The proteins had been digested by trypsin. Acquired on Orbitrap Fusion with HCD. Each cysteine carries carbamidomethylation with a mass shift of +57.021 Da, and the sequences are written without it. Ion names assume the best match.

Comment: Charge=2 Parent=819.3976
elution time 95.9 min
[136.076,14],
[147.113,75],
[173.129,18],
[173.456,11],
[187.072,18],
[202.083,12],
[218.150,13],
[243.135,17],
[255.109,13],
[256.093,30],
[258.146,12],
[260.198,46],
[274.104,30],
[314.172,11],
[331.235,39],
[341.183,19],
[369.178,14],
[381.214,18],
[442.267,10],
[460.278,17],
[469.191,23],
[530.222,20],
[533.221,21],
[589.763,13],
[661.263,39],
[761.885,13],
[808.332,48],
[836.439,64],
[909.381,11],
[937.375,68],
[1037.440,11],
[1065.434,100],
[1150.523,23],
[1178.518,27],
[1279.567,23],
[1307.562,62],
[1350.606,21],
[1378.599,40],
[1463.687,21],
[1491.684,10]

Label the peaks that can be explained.
147.11	y_1+
260.20	y_2+
331.24	y_3+
460.28	y_4+
761.89	y_12++
530.22	b_4+
661.26	b_5+
808.33	b_6+
937.38	b_7+
469.19	b_7++
1065.43	b_8+
533.22	b_8++
1178.52	b_9+
589.76	b_9++
1307.56	b_10+
1378.60	b_11+
1491.68	b_12+
442.27	y_4-H2O+
255.11	b_2-NH3+
909.38	a_7+
1037.44	a_8+
1150.52	a_9+
1279.57	a_10+
1350.61	a_11+
1463.69	a_12+
243.14	int. LE
314.17	int. LEA

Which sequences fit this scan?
{"DREEMFEQLEALK": "high, 99%"}

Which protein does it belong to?
Formate acetyltransferase (pflB, D5RDZ7), residues 207 to 219.